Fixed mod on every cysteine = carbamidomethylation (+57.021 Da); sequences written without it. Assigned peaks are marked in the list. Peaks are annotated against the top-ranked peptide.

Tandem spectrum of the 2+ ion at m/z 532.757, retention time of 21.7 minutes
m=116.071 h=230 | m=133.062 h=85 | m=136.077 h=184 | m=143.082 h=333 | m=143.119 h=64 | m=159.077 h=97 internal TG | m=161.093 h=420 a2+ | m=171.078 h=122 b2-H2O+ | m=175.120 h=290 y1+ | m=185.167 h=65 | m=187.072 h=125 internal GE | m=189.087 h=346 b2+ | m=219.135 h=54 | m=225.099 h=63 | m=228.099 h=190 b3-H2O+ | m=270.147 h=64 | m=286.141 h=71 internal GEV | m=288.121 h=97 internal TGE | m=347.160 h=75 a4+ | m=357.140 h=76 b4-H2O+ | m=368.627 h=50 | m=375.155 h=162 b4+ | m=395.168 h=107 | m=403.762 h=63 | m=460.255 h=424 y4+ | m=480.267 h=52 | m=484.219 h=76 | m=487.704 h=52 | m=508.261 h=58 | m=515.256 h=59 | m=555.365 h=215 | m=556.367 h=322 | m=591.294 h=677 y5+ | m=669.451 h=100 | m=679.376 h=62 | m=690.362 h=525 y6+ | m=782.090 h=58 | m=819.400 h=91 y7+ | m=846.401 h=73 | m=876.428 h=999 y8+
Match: STGEVMGLDR
Assignment confidence: confident, 99%
Mods: none
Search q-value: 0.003
Organism: Methylocapsa palsarum
Observed mass: 1063.499 Da

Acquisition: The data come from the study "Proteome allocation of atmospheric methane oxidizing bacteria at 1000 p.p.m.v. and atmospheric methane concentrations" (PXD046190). The study's record names Methylocystis rosea SV97 and Methylocapsa palsarum. Sample details: strain: MG08; material: cells from filter culture. The proteins underwent trypsin digestion. Data were collected with HCD fragmentation on Orbitrap Exploris 480.